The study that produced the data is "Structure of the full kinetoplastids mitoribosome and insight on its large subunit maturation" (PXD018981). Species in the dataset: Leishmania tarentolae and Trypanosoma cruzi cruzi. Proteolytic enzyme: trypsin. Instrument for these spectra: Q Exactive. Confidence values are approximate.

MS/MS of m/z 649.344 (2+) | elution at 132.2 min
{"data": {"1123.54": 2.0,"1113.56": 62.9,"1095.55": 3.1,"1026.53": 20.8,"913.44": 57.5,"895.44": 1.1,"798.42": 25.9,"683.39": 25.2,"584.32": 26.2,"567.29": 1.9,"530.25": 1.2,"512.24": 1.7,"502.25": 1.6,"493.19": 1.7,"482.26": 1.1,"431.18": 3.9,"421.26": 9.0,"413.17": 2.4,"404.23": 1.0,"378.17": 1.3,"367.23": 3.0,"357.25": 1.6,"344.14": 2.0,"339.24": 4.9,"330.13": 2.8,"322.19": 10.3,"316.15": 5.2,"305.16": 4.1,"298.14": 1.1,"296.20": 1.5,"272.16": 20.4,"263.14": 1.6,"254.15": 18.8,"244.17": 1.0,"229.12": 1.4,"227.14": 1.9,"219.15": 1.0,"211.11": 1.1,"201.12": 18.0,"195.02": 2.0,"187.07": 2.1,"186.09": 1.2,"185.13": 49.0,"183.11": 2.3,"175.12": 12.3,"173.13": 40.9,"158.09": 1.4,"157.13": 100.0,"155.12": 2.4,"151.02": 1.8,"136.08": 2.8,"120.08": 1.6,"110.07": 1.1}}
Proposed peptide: ALSLDDVYVFR (prob. 0.99)
Molecular formula: C60H92N14O18 | Bonds covered: 9 of 10 | Organism: Leishmania tarentolae | Observed mass: 1296.673 Da
Assigned peaks:
120.08  immonium F
136.08  immonium Y
157.13  a2
158.09  y1-NH3
173.13  int LS-CO
175.12  y1
183.11  int LS-H2O
185.13  b2
201.12  int LS
229.12  int LD
244.17  a3
254.15  b3-H2O
263.14  int VY
272.16  b3
298.14  int SLD-H2O
305.16  y2-NH3
316.15  int SLD
322.19  y2
330.13  int DDV
344.14  int LDD
367.23  b4-H2O
378.17  int DVY
404.23  y3-NH3
421.26  y3
431.18  int SLDD
482.26  b5-H2O
493.19  int DDVY
567.29  y4-NH3
584.32  y4
683.39  y5
798.42  y6
895.44  y7-H2O
913.44  y7
1026.53  y8
1095.55  y9-H2O
1113.56  y9